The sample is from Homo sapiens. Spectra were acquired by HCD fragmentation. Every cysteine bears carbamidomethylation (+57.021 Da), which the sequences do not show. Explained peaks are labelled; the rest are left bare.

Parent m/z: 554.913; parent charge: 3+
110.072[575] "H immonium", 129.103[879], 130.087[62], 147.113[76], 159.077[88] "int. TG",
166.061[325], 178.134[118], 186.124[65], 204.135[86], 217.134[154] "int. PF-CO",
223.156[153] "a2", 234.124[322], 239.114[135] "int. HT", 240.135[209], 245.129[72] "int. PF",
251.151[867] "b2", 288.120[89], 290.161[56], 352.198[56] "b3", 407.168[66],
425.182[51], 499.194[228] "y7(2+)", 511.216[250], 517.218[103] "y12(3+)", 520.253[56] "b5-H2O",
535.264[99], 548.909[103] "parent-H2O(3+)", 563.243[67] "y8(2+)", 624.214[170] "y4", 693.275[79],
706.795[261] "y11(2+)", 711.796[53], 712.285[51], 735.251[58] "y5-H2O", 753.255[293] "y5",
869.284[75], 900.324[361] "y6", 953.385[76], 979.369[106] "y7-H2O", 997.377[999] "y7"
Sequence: IHTGEKPFECREC, probable, 90%
Modified residues: only the fixed ones
Chemical formula: C69H107N21O23S2
Observed mass: 1661.717 Da
Stretches of unproven order: G4-E5, C10-C13